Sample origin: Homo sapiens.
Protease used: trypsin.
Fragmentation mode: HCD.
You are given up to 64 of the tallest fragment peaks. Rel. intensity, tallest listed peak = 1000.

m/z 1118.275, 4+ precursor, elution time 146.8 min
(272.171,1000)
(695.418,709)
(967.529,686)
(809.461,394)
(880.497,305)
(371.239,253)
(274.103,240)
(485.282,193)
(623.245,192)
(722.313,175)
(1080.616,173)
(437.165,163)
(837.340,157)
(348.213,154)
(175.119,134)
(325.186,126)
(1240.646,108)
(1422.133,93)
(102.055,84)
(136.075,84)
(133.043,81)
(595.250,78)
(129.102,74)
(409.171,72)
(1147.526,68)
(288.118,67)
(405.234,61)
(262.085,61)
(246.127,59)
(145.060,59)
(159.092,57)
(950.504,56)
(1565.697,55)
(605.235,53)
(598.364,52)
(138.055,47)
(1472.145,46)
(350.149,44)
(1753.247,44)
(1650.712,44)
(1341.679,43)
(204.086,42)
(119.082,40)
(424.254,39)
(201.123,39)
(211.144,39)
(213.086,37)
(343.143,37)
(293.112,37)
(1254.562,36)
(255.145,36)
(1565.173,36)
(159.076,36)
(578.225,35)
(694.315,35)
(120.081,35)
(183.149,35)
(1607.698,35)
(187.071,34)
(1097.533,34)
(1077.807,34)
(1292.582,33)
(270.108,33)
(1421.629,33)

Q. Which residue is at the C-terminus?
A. R, arginine.

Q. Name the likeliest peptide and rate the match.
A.
1. SGEYWVDPNQGC(+57.02)KLDAIKVFC(+57.02)NMETGETC(+57.02)ISANPLNVPR 99%

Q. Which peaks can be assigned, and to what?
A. imm E (102.055); imm F (120.081); imm C(cam) (133.043); imm Y (136.075); b2 (145.060); TG internal (159.076); imm W (159.092); y1 (175.119); PL-CO internal (183.149); GE internal (187.071); IS internal (201.123); PL internal (211.144); DP internal (213.086); y2-NH3 (255.145); TC(+57.02) internal (262.085); ETG-H2O internal (270.108); y2 (272.171); b3 (274.103); ETG internal (288.118); EY internal (293.112); NPL internal (325.186); y6++ (348.213); YW internal (350.149); y3 (371.239); y7++ (405.234); a4 (409.171); PLNV internal (424.254); b4 (437.165); y4 (485.282); a5 (595.250); y5 (598.364); b5-H2O (605.235); b5 (623.245); a6 (694.315); y6 (695.418); b6 (722.313); y7 (809.461); b7 (837.340); y8 (880.497); y9-NH3 (950.504); y9 (967.529); y10 (1080.616); y11 (1240.646); y12 (1341.679); b24++ (1421.629); b24++ M+1 (1422.133); b25++ (1472.145)